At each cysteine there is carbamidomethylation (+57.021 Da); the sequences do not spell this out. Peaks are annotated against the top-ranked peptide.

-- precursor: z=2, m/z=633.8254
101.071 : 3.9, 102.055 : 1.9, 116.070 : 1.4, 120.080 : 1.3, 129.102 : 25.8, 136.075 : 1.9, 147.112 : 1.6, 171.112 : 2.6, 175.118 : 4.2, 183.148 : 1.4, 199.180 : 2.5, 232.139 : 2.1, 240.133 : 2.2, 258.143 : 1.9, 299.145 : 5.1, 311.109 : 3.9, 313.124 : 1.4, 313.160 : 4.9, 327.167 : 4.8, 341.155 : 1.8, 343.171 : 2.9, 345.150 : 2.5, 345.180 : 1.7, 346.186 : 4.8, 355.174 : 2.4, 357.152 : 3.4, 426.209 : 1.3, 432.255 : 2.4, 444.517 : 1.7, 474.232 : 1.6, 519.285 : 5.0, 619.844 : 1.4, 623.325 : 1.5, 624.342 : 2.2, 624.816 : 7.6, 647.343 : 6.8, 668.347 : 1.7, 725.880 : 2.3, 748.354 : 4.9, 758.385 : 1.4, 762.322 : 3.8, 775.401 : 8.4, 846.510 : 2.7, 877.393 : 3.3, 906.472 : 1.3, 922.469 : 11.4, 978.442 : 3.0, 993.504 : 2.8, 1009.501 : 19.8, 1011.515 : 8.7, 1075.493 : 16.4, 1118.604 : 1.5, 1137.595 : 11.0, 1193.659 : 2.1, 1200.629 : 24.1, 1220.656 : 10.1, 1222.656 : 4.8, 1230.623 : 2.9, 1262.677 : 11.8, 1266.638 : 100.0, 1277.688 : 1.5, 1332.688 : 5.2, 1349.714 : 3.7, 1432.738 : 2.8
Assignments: 175.118 is y1, 232.139 is y2, 432.255 is y4, 519.285 is y5, 647.343 is y6, 775.401 is y7, 922.469 is y8, 1009.501 is y9, 1137.595 is y10, 258.143 is b2, 748.354 is b6, 240.133 is b2-H2O, 327.167 is b3-H2O, 474.232 is b4-H2O, 1075.493 is b10-NH3, 102.055 is a1, 624.816 is p-H2O++, 1266.638 is p, 101.071 is immonium Q, 120.080 is immonium F
Peptide matches:
1. (ac)-SKSFQQSSLGR - confident
Mods: acetylation on the N-terminus
Elemental formula: C53H87N17O19
Precursor error: -0.1 ppm
Explained intensity: 54%
Bonds covered: 9 of 10
Measured neutral mass: 1265.636 Da
Order not fixed by the main ion series: S8-L9

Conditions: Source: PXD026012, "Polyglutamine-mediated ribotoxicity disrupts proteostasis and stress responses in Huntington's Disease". Organisms in this study: Homo sapiens and Mus musculus. Experimental condition: method: HCD, Orbitrap MS/MS peak list (MaxQuant). Proteins were digested with trypsin. Charge deconvolution was applied to those fragments whose charge was readable.